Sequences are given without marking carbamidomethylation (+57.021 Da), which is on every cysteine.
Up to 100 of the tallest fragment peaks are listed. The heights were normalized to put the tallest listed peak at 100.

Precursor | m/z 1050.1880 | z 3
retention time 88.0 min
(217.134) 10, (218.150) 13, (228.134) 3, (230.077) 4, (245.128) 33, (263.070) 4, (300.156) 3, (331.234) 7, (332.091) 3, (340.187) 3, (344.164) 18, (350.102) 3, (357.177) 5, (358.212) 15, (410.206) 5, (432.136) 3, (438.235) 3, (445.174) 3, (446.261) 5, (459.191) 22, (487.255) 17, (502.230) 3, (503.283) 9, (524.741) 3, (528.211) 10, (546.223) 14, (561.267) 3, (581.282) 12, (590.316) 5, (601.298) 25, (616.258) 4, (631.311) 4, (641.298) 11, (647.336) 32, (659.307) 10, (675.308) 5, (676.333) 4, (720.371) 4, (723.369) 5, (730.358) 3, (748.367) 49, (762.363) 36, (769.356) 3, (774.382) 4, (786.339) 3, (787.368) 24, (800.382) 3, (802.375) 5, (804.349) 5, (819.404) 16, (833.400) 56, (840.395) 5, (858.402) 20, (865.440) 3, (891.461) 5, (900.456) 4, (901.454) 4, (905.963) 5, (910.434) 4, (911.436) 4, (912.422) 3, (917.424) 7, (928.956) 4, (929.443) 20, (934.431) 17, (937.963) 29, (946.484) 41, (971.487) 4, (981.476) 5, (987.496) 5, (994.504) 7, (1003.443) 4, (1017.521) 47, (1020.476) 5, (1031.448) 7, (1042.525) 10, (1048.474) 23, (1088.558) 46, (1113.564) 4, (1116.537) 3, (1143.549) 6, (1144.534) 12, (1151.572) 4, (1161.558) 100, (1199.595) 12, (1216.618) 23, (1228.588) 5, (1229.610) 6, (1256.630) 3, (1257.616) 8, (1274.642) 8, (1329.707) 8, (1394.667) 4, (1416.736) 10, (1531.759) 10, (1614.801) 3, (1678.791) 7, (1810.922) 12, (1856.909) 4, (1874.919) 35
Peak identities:
218.150: y2 +AK
331.234: y3 +I
446.261: y4 +D
503.283: y5 +G
590.316: y6 +S
647.336: y7 +G
762.363: y8 +D
833.400: y9 +A
946.484: y10 +L
1017.521: y11 +A
1088.558: y12 +A
1216.618: y13 +Q
1329.707: y14 +L
1416.736: y15 +S
1531.759: y16 +D
1678.791: y17 +M(ox)
1874.919: y19 +PV
937.963: y19^2
994.504: y20^2 +L
245.128: b2 +(+26)-FA
358.212: b3 +I
487.255: b4 +E
601.298: b5 +N
748.367: b6 +F
819.404: b7 +A
934.431: b8 +D
1048.474: b9 +N
1161.558: b10 +L
1274.642: b11 +L
1199.595: y13-NH3
1614.801: y17-CH4SO
1810.922: y19-CH4SO
1856.909: y19-H2O
905.963: y19-CH4SO^2
928.956: y19-H2O^2
1042.525: y21-NH3^2
730.358: b6-H2O
802.375: b7-NH3
1031.448: b9-NH3
1143.549: b10-H2O
1144.534: b10-NH3
1256.630: b11-H2O
1257.616: b11-NH3
217.134: a2
720.371: a6
1020.476: a9
228.134: int NL
230.077: int DN
263.070: int M(ox)D
300.156: int LAD
332.091: int M(ox)DS-H2O
344.164: int PVM(ox)
350.102: int M(ox)DS
357.177: int IEN
459.191: int PVM(ox)D
546.223: int PVM(ox)DS
659.307: int PVM(ox)DSL
Peptide: (+26)-FAIENFADNLLPVM(ox)DSLQAALADGSGDIAK (prob. 55%)

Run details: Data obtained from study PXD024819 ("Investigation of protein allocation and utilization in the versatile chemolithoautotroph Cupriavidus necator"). The sample was prepared from Cupriavidus necator H16. The sample: strain: H16 (DSM 428); genome: GCA_000009285.2; material: whole cells; setting: chemostat steady state; medium: minimal medium, ammonium limitation (fructose carbon source); dilution rate: 0.20 per hour. The proteins had been digested by trypsin. The instrument was Q Exactive HF, and the fragmentation method was HCD.